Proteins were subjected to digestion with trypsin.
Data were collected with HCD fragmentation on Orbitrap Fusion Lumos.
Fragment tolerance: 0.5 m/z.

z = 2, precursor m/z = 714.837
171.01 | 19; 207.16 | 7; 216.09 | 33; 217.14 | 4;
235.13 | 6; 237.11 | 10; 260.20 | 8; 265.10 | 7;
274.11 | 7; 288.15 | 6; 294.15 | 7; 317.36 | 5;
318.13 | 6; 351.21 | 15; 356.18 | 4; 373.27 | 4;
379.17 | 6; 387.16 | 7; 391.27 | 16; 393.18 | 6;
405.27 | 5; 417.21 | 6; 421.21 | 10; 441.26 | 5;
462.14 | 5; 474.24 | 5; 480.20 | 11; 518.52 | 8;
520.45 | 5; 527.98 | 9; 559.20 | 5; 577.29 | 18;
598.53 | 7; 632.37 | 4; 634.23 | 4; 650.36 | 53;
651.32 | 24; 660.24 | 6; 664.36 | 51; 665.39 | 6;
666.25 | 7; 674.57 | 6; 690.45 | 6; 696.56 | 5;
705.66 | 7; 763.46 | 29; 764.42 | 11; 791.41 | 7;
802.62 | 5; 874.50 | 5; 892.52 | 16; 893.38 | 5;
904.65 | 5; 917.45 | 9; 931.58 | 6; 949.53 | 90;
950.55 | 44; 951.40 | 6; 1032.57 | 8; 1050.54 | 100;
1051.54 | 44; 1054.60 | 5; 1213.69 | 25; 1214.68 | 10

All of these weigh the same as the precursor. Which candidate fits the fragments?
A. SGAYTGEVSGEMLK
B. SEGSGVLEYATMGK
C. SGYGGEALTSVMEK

It is A, SGAYTGEVSGEMLK. Matched b and y ions: 14 for A, 2 for B and 0 for C.

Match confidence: 0.99
Peaks accounted for:
| m/z | ion |
|---|---|
| 216.09 | b3 |
| 260.20 | y2 |
| 351.21 | a4 |
| 379.17 | b4 |
| 391.27 | y3 |
| 462.14 | b5-H2O |
| 480.20 | b5 |
| 520.45 | y4 |
| 577.29 | y5 |
| 664.36 | y6 |
| 665.39 | y6 13C |
| 666.25 | b7 |
| 763.46 | y7 |
| 764.42 | y7 13C |
| 874.50 | y8-H2O |
| 892.52 | y8 |
| 893.38 | y8 13C |
| 931.58 | y9-H2O |
| 949.53 | y9 |
| 950.55 | y9 13C |
| 1032.57 | y10-H2O |
| 1050.54 | y10 |
| 1051.54 | y10 13C |
| 1213.69 | y11 |
| 1214.68 | y11 13C |